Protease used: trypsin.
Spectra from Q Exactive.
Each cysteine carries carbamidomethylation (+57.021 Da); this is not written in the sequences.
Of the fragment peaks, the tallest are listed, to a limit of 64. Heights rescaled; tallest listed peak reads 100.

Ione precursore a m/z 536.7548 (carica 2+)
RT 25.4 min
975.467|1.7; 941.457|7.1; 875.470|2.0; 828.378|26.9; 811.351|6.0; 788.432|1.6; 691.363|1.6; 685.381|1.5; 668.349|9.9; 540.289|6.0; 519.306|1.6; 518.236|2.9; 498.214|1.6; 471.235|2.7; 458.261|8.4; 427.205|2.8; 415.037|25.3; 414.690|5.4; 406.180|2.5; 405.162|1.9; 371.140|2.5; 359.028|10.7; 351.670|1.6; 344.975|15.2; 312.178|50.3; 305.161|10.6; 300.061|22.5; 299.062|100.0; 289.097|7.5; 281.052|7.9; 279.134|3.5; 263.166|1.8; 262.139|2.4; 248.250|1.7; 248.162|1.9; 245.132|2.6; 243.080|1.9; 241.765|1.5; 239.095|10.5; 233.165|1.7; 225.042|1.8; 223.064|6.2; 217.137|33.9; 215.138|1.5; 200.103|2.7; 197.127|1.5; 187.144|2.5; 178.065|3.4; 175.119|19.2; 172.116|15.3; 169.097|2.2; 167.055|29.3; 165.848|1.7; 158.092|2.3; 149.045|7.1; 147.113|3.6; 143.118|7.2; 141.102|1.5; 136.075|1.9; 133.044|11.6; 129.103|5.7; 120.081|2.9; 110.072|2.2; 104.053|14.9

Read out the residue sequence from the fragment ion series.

Precursor at m/z 536.7548 and 2+, hence neutral mass 1071.495 Da.

Starting from water plus a proton (19.018), the y series reads from the C-terminus:
y1 175.119: +156.101 = R
y2 312.178: +137.059 = H
y3 427.205: +115.027 = D
y4 540.289: +113.084 = L/I
y5 668.349: +128.060 = Q
y6 828.378: +160.029 = C(+57.02)
y7 941.457: +113.079 = L/I
From the last y ion up to MH+: 131.05 = M

b series (read from the N-terminus; start 1.007, a proton):
b2 245.132: +244.125 = possibly F + P, or L/I + M (order not shown)
b3 405.162: +160.030 = C(+57.02)

It matches MLCQLDHR, which is 1071.495 Da by calculation. The ladders do not distinguish L from I.

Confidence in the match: 99%
Peak annotations: 175.12 [y1], 312.18 [y2], 427.21 [y3], 540.29 [y4], 668.35 [y5], 828.38 [y6], 414.69 [y6++], 941.46 [y7], 471.24 [y7++], 245.13 [b2], 405.16 [b3], 158.09 [y1-NH3], 811.35 [y6-NH3], 406.18 [y6-NH3++], 217.14 [a2], 104.05 [Imm-M], 110.07 [Imm-H], 133.04 [Imm-C(cam)]